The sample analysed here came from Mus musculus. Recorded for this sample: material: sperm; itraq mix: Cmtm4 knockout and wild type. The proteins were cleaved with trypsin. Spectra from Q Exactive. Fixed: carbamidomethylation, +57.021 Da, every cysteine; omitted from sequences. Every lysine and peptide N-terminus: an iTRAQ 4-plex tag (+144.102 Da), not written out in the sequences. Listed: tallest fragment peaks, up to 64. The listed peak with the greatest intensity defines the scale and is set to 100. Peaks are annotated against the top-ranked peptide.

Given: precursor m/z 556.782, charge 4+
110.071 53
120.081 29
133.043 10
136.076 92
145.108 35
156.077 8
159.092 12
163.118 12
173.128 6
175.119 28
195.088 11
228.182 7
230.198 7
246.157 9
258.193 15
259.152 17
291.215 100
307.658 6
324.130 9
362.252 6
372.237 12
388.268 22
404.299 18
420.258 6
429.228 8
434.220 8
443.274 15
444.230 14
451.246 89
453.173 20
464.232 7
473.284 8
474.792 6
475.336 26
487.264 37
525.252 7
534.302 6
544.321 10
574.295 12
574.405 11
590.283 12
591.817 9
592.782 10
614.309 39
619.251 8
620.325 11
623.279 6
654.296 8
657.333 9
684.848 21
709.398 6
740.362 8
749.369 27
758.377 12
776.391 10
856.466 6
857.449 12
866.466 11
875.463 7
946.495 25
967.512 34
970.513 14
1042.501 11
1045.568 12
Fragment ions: 291.215 y1, 451.246 y2, 614.309 y3, 307.658 y3 2+, 1042.501 y7, 590.283 y8 2+, 259.152 b1, 372.237 b2, 487.264 b3, 574.295 b4, 776.391 b6, 875.463 b7, 946.495 b8, 1045.568 b9, 591.817 b10 2+, 620.325 b11 2+, 684.848 b12 2+, 749.369 b13 2+, 434.220 y2-NH3, 657.333 b5-H2O, 758.377 b6-H2O, 857.449 b7-H2O, 740.362 b13-H2O 2+, 195.088 internal-HG, 324.130 internal-HGE, 453.173 internal-HGEE, 110.071 imm. H, 133.043 imm. C(cam), 136.076 imm. Y, 145.108 whole tag
First choice: NLDSTTVAVHGEEIYCK (0.99)
Mods: only the fixed ones; Formula: C90[13C]6H154N24[15N]2O32S; Explained intensity: 64%; From protein: Cysteine and glycine-rich protein 1 (Csrp1, P97315); Neutral mass: 2223.099 Da; Residues whose order the peaks leave open: none